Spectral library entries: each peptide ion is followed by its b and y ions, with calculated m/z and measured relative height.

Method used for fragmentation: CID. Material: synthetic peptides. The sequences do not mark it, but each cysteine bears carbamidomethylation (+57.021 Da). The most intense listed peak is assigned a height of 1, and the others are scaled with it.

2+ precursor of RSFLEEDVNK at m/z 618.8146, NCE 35
244.140 <0.07> [b2]
261.156 <0.17> [y2]
360.224 <0.31> [y3]
391.209 <0.02> [b3]
475.251 <0.13> [y4]
504.293 <0.10> [b4]
545.762 <0.02> [b9^2+]
604.294 <0.10> [y5]
633.336 <0.19> [b5]
733.336 <0.03> [y6]
762.378 <0.20> [b6]
846.420 <0.02> [y7]
877.405 <1.00> [b7]
976.473 <0.55> [b8]
993.489 <0.03> [y8]
1080.521 <0.03> [y9]
1090.516 <0.29> [b9]

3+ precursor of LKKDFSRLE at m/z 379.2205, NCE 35
148.060 <0.03> [y1]
242.186 <0.04> [b2]
243.158 <0.31> [b4^2+]
261.145 <0.01> [y2]
316.692 <0.07> [b5^2+]
326.177 <0.11> [y5^2+]
360.208 <0.02> [b6^2+]
370.281 <0.13> [b3]
417.246 <0.06> [y3]
438.259 <0.09> [b7^2+]
447.738 <0.36> [y7^2+]
485.308 <0.05> [b4]
494.801 <0.13> [b8^2+]
504.278 <0.29> [y4]
511.785 <1.00> [y8^2+]
651.346 <0.18> [y5]
766.373 <0.06> [y6]
894.468 <0.02> [y7]

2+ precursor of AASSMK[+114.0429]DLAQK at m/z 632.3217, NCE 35
230.114 <0.03> [b3]
275.171 <0.10> [y2]
287.663 <0.04> [y5^2+]
346.208 <0.22> [y3]
408.732 <0.02> [y6^2+]
448.186 <0.06> [b5]
459.293 <0.31> [y4]
474.253 <0.13> [y7^2+]
495.240 <0.04> [b9^2+]
517.769 <0.43> [y8^2+]
559.269 <0.07> [b10^2+]
561.285 <1.00> [y9^2+]
574.320 <0.46> [y5]
596.803 <0.16> [y10^2+]
690.324 <0.15> [b6]
805.351 <0.15> [b7]
816.457 <0.38> [y6]
918.435 <0.18> [b8]
947.498 <0.13> [y7]
989.472 <0.24> [b9]
1034.530 <0.15> [y8]
1117.531 <0.24> [b10]
1121.562 <0.07> [y9]

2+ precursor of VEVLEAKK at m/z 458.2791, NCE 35
147.113 <0.04> [y1]
229.118 <0.45> [b2]
328.187 <0.09> [b3]
344.224 <0.13> [y6^2+]
346.245 <0.11> [y3]
385.226 <0.02> [b7^2+]
408.745 <0.05> [y7^2+]
441.271 <0.19> [b4]
475.287 <0.10> [y4]
570.313 <0.11> [b5]
588.372 <0.08> [y5]
641.350 <0.04> [b6]
687.440 <1.00> [y6]
769.445 <0.07> [b7]
816.483 <0.05> [y7]

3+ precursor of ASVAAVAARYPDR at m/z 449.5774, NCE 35
159.076 <0.07> [b2]
175.119 <0.01> [y1]
258.145 <0.06> [b3]
329.182 <0.10> [b4]
353.685 <0.02> [y5^2+]
387.199 <0.06> [y3]
389.204 <0.12> [y6^2+]
399.235 <0.13> [b9^2+]
400.219 <0.06> [b5]
424.722 <0.16> [y7^2+]
474.257 <0.23> [y8^2+]
480.767 <0.06> [b10^2+]
499.287 <0.03> [b6]
509.775 <0.47> [y9^2+]
529.293 <0.01> [b11^2+]
545.294 <1.00> [y10^2+]
550.262 <0.08> [y4]
570.325 <0.03> [b7]
586.807 <0.01> [b12^2+]
594.828 <0.73> [y11^2+]
638.344 <0.14> [y12^2+]